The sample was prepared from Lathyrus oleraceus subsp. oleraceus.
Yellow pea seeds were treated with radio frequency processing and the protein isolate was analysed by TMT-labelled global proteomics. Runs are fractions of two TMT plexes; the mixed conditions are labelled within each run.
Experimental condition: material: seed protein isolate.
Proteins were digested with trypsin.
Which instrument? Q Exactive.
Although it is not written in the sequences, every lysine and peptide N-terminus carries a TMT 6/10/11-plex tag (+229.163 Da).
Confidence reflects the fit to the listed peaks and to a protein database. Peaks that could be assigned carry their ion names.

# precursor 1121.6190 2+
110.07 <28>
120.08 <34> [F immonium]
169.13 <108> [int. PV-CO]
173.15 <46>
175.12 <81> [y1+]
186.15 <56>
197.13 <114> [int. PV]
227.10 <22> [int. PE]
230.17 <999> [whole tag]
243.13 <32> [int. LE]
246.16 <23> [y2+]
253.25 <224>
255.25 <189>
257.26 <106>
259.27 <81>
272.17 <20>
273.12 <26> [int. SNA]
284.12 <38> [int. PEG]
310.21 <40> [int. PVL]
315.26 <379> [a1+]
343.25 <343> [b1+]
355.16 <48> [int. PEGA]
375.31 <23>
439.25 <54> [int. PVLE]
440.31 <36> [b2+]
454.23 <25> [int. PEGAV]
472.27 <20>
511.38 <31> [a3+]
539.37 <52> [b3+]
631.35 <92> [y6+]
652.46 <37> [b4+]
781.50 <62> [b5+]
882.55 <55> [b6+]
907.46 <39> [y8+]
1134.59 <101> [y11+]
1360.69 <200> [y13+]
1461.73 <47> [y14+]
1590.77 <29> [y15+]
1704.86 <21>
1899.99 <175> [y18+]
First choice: IPVLETPEGAVFESNAIAR - confident
Modified residues: only the fixed ones; Calculated mass: 2241.2208 Da; Precursor mass error: +1.2 ppm; Matched intensity: 80%; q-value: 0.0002; Organism: Pisum sativum; Measured neutral mass: 2241.223 Da